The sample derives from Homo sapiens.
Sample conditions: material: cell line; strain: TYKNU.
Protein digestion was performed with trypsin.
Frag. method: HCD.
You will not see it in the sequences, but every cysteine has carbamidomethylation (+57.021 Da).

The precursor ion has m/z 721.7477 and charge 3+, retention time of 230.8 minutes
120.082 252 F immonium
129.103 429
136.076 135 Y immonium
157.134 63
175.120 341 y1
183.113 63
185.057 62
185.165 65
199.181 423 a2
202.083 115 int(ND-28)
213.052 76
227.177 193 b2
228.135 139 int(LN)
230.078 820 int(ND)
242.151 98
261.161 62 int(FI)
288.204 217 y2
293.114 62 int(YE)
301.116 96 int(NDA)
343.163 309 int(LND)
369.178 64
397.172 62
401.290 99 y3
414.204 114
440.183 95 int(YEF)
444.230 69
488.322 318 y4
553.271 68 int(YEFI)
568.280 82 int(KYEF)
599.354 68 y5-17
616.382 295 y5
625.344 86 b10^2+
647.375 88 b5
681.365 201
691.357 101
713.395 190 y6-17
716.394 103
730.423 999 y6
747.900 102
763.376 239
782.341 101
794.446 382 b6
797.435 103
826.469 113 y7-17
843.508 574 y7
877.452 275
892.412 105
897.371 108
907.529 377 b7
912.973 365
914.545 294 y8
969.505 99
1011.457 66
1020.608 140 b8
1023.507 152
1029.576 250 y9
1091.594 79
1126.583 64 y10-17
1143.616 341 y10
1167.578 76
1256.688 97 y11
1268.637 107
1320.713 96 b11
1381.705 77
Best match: IIKYEFILNDALNQSIIR
Reliability: confident, 99%
Theoretical neutral mass: 2162.2099 Da
Matched intensity: 70%
Protein: Interleukin-1 alpha (IL1A, P01583)
Protein's organism: Homo sapiens
Neutral mass: 2162.221 Da
Residues whose order the peaks leave open: K3-E5